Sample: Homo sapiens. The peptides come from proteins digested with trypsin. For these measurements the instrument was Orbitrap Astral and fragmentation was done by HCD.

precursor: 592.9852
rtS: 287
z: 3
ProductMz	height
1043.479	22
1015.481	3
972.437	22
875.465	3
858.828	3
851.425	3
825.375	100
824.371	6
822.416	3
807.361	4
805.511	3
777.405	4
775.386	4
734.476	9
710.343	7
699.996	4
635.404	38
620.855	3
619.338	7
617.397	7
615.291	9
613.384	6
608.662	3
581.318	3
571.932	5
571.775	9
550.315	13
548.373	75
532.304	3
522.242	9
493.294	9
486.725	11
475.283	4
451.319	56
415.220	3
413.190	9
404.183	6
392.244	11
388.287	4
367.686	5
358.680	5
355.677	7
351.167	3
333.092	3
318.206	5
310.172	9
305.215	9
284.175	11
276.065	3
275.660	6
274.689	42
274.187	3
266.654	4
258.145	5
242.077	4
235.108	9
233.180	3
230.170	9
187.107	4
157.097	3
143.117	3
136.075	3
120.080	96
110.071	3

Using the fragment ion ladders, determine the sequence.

Converting the precursor at m/z 592.9852 (3+) to neutral mass gives 1775.934 Da.

y ions, from the C-terminus, starting at water plus a proton (19.018):
y1 451.319: +432.301 = K(+304.21)
y2 548.373: +97.054 = P
y3 635.404: +87.031 = S
y4 734.476: +99.072 = V
y5 805.511: +71.035 = A
From the last y ion to the intact peptide (MH+): 971.43 = a gap, left open

In the b series, reading runs from the N-terminus and begins at a proton (1.007):
b1 392.244: +391.237 = S with the terminal +304.21
b2 493.294: +101.050 = T
b3 550.315: +57.021 = G
b4 710.343: +160.028 = C(+57.02)
b5 825.375: +115.032 = D
b6 972.437: +147.062 = F
b7 1043.479: +71.042 = A

With a calculated mass of 1775.937 Da, (tmtpro)-STGC(cam)DFAVSPK(tmtpro) is the matched peptide.

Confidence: near certain
Matched peaks: immonium F (120.080); int VS (187.107); int AVS (258.145); y2²⁺ (274.689); int C(cam)D (276.065); cleaved tag (305.215); y3²⁺ (318.206); b1 (392.244); y1 (451.319); b2-H2O (475.283); b2 (493.294); b3-H2O (532.304); y2 (548.373); b3 (550.315); y3-H2O (617.397); y3 (635.404); b4 (710.343); y4 (734.476); y5 (805.511); b5-H2O (807.361); b5 (825.375); b6 (972.437); a7 (1015.481); b7 (1043.479)